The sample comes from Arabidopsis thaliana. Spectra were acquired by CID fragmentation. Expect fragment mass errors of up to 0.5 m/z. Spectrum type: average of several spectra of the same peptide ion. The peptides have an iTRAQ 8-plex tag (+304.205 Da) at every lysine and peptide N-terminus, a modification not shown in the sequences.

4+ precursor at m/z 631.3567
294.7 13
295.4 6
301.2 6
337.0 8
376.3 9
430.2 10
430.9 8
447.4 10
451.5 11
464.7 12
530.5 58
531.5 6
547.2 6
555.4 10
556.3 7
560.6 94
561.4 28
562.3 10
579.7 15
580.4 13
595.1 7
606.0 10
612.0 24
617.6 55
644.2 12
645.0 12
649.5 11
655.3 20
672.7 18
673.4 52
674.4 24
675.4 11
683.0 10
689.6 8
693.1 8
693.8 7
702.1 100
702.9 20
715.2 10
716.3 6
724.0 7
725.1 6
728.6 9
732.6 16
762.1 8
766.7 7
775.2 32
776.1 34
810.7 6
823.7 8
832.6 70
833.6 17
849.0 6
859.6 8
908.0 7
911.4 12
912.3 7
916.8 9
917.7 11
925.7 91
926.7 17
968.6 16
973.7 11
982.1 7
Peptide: AALLWNFDEVMNIIHK, secure, 99%
Source protein: Manganese-dependent ADP-ribose/CDP-alcohol diphosphatase (At4g24730, Q9SB68) | Position in protein: 229-244 | Protein's organism: Arabidopsis thaliana | Order not fixed by the main ion series: D8-E9, M11-I14
Fragment assignments:
y2 2+: 294.7
b1: 376.3
b2: 447.4
y1: 451.5
y6 2+: 530.5
b3: 560.6
y12 3+: 617.6
y13 3+ or b4-H2O: 655.3
b4: 673.4
b4 M+1: 674.4
b9 2+: 683.0
y9 2+: 702.1
b10 2+: 732.6
y10 2+: 775.2
y11 2+: 832.6
b5: 859.6
b13 2+ or y5-NH3: 911.4
y12 2+: 925.7
y13 2+: 982.1